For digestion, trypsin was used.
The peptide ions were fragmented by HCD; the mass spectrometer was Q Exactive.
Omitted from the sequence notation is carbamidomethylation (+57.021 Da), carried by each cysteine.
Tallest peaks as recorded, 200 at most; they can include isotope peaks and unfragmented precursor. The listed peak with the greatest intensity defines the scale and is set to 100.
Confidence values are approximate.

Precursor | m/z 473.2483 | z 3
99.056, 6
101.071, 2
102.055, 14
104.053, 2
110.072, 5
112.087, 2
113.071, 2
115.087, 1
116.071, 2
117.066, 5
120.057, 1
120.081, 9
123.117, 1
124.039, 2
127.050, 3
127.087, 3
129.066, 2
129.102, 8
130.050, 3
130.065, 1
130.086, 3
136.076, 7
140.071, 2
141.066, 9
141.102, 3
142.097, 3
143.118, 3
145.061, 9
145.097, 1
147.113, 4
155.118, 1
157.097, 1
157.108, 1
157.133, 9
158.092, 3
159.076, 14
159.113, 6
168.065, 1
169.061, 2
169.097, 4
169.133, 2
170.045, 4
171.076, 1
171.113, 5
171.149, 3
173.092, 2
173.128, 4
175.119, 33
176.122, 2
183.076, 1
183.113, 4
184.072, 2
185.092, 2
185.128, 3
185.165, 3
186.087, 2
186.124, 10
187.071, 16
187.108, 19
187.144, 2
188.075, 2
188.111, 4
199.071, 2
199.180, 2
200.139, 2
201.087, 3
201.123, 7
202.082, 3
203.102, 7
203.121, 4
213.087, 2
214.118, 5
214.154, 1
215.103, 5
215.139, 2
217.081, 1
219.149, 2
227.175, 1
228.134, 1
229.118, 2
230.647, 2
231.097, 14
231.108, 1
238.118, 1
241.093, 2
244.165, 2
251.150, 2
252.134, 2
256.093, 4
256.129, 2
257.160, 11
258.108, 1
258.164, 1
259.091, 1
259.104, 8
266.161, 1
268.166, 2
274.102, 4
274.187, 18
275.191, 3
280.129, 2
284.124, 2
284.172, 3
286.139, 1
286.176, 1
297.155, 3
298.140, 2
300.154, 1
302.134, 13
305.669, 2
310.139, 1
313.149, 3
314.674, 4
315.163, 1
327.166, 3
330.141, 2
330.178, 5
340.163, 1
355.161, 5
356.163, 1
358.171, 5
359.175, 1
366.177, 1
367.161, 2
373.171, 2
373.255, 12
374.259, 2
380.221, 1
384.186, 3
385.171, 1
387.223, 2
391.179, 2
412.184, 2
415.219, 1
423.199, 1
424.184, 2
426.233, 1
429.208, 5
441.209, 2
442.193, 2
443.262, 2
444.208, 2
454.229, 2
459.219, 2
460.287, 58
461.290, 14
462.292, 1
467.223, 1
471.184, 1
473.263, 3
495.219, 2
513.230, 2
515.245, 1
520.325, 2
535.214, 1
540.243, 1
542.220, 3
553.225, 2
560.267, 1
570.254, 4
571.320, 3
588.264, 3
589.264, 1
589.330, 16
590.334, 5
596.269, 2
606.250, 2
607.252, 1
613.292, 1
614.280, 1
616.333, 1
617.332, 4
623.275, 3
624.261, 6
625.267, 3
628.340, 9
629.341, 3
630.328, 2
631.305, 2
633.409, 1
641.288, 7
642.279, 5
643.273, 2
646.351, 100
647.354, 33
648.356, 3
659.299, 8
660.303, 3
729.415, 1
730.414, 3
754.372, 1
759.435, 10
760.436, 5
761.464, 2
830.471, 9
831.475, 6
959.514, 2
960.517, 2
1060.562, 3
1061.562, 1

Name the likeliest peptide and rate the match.
GSNVTEAIGESVVR
Estimated probability: 0.99

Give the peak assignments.
175.12 y1, 274.19 y2, 373.26 y3, 460.29 y4, 230.65 y4^2, 589.33 y5, 646.35 y6, 759.44 y7, 380.22 y7^2, 830.47 y8, 959.51 y9, 1060.56 y10, 145.06 b2, 259.10 b3, 358.17 b4, 459.22 b5, 588.26 b6, 659.30 b7, 157.11 y1-18, 158.09 y1-17, 257.16 y2-17, 443.26 y4-17, 571.32 y5-18, 628.34 y6-18, 314.67 y6-18^2, 315.16 y6-17^2, 127.05 b2-18, 241.09 b3-18, 340.16 b4-18, 441.21 b5-18, 442.19 b5-17, 570.25 b6-18, 641.29 b7-18, 754.37 b8-18, 117.07 a2, 231.11 a3, 330.18 a4, 560.27 a6, 631.31 a7, 143.12 int. IG-28, 157.13 int. AI-28, 159.08 int. GE-28, 159.11 int. SV-28, 169.06 int. GE-18, 169.10 int. SV-18, 171.11 int. IG, 173.09 int. EA-28, 173.13 int. VT-28, 183.08 int. EA-18, 183.11 int. VT-18, 184.07 int. SN-18, 185.13 int. AI, 186.12 int. NV-28, 187.07 int. GE, 187.11 int. SV, 199.07 int. ES-18, 201.09 int. EA, 201.12 int. VT, 202.08 int. SN, 203.10 int. TE-28, 213.09 int. TE-18, 214.12 int. NV, 217.08 int. ES, 231.10 int. TE, 256.09 int. GES-18, 268.17 int. SVV-18, 274.10 int. GES, 284.12 int. TEA-18, 286.18 int. SVV, 300.15 int. IGE, 302.13 int. TEA, 373.17 int. GESV, 415.22 int. TEAI, 444.21 int. NVTE, 102.06 imm. E, 112.09 imm. R-17, 176.12 y1 13C, 188.08 int. GE 13C, 188.11 int. SV 13C, 258.16 y2-17 13C, 275.19 y2 13C, 359.18 b4 13C, 374.26 y3 13C, 461.29 y4 13C, 462.29 y4 13C2, 589.26 b6 13C, 590.33 y5 13C, 629.34 y6-18 13C, 647.35 y6 13C, 648.36 y6 13C2, 660.30 b7 13C, 760.44 y7 13C, 831.48 y8 13C, 1061.56 y10 13C

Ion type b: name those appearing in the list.
b2, b3, b4, b5, b6 and b7.

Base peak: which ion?
Peak m/z 646.351 -> y6: the last 6 residues (GESVVR), charge 1+.

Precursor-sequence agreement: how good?
By calculation the m/z is 473.2476, which means an error of +1.5 ppm.

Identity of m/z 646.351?
The ion y6 accounts for m/z 646.351: the last 6 residues (GESVVR), charge 1+.